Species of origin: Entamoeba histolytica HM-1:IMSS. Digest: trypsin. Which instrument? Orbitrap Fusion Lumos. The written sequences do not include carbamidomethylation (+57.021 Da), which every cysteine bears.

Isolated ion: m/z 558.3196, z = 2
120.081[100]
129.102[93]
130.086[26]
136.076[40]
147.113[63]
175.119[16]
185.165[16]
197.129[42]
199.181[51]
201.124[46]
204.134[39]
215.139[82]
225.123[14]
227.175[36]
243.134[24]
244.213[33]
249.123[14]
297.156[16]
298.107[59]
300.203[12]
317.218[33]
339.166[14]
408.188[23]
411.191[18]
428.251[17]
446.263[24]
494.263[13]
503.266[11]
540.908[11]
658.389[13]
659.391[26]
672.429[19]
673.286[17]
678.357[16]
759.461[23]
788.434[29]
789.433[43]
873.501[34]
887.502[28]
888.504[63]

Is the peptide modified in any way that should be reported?
No, nothing to report.

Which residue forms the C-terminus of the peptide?
K, that is, lysine.

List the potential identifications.
ELNSLLELGK
P(correct): 0.99

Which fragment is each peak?
y1 = 147.113, y2 = 204.134, y3 = 317.218, y4 = 446.263, y6 = 672.429, y7 = 759.461, y8 = 873.501, b2 = 243.134, y1-18 = 129.102, y1-17 = 130.086, y4-18 = 428.251, b2-18 = 225.123, b3-18 = 339.166, a2 = 215.139

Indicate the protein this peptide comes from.
Uncharacterized protein (EHI_126970, C4LWX3), residues 577 to 586.